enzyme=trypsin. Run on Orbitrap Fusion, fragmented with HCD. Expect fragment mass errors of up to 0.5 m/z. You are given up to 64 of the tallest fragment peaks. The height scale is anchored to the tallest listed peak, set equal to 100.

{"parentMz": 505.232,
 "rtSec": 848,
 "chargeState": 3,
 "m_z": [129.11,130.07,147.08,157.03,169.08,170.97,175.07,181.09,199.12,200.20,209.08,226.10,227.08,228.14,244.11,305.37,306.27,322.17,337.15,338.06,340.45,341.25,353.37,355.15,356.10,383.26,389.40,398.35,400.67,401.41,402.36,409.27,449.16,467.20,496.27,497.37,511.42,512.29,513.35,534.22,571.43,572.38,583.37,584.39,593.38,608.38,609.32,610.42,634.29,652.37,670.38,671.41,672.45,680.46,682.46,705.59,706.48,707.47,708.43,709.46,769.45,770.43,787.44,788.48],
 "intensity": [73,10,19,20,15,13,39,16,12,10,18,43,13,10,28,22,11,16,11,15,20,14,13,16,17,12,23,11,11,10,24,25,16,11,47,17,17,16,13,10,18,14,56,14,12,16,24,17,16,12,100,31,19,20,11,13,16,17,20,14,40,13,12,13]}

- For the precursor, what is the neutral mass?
  The calculation (m/z − 1.00728) × 3 returns 1512.674 Da.

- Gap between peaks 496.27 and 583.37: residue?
  That is a gap of 87.10, so it matches serine (S) (residue mass 87.03).

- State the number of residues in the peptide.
  A total of 13 residues.

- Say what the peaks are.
  y1 (175.07); y2 (322.17); y3 (409.27); y4 (496.27); y5 (583.37); y7 (769.45); y10++ (571.43); b2 (244.11); b2-H2O (226.10); b3-H2O (355.15); y6 or b12++ (670.38); y4 isotope (497.37); y5 isotope (584.39); y7 isotope (770.43)

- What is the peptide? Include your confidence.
  1) ENEEDKVSSSSFR, probability 99%

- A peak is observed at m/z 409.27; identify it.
  The annotation at m/z 409.27 is y3, which stands for the last 3 residues (SFR), charge 1+.

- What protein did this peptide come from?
  Bifunctional coenzyme A synthase (COASY, Q8MIR4), residues 324 to 336 (not unique: other genes encoding it, 3).